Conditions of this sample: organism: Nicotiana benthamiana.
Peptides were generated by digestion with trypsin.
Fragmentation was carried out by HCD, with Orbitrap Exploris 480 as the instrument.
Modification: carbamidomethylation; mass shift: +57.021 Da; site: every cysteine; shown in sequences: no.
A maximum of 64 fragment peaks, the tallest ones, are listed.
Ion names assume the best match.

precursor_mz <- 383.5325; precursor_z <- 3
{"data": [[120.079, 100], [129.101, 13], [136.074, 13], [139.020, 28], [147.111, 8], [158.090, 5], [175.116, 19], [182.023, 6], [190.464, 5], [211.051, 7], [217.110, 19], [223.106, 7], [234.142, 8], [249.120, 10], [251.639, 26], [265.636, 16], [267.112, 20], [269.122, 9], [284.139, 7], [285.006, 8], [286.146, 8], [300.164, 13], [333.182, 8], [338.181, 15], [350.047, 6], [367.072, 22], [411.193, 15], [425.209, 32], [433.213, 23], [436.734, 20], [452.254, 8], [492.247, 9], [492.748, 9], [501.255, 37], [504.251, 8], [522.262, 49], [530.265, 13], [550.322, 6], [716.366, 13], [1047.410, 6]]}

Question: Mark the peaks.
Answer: {"175.116": "y1 +R", "338.181": "y2 +Y", "425.209": "y3 +S", "522.262": "y4 +P", "716.366": "y6 +PP", "436.734": "y7^2 +R", "501.255": "y8^2 +E", "433.213": "b3 +FER", "217.110": "b3^2", "530.265": "b4 +P", "265.636": "b4^2", "158.090": "y1-NH3", "504.251": "y4-H2O", "492.247": "y8-H2O^2", "249.120": "a2", "286.146": "internal-ER", "120.079": "imm F", "136.074": "imm Y", "492.748": "y8-H2O^2 iso1"}

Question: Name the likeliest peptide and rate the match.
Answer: FERPPPSYR
ID confidence: very strong, 99%

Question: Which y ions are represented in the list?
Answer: y1, y2, y3, y4, y6, y7 and y8.

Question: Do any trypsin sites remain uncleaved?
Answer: No missed cleavages.